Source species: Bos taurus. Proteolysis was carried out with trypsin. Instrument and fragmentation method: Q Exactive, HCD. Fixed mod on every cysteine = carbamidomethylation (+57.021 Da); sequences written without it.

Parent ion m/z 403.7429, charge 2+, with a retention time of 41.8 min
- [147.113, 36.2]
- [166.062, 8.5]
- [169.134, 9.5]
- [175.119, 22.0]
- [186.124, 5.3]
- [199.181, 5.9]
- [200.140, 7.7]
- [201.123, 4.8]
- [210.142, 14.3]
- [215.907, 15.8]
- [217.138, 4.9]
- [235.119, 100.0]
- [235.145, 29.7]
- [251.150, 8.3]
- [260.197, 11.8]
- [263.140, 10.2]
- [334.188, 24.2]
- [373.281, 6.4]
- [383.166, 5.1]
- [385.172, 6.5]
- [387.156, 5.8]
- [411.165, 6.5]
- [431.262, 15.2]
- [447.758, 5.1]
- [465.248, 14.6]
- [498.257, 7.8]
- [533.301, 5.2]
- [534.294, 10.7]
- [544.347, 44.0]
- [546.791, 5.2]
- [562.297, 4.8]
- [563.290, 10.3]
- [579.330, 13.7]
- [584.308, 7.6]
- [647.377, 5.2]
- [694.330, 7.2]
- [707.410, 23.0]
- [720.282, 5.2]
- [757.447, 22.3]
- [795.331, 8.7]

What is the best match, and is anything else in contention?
{"VYLGGGLK": 0.99}

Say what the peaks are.
- 147.113: y_1
- 235.145: a_2
- 260.197: y_2
- 263.140: b_2
- 431.262: y_5
- 544.347: y_6
- 707.410: y_7

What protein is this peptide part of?
Inter-alpha-trypsin inhibitor heavy chain 4 (ITIH4, A0ABI0NXG7), residues 619 to 626.

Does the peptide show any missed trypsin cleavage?
None were missed.

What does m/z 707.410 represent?
The peak at m/z 707.410 belongs to y_7, i.e. the last 7 residues (YLGGGLK), charge 1+.